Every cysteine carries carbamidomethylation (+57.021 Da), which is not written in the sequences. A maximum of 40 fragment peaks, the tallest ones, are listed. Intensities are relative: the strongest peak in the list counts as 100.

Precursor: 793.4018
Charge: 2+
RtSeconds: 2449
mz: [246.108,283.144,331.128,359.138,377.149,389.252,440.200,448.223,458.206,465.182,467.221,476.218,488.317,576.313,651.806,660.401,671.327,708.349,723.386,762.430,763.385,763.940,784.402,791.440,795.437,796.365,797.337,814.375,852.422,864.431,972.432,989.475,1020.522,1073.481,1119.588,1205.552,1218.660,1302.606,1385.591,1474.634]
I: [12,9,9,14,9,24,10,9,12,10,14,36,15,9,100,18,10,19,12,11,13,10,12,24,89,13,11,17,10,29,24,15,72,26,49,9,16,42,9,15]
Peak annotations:
  576.313 y6
  651.806 y12^2
  708.349 y13^2
  784.402 p-H2O^2
  852.422 y8
  989.475 y9
  1205.552 y11
  1302.606 y12
Candidate: GLLPDTHEFSATAAR (99%)
Calculated mass: 1584.7896 Da; Mass error: -0.4 ppm; Precursor neutral mass: 1584.789 Da; Order not fixed by the main ion series: G1-L2, D5-T6, E8-F9, S10-R15

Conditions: Species: Arabidopsis thaliana. Protein cleavage by trypsin. Tandem mass spectra were obtained on maXis.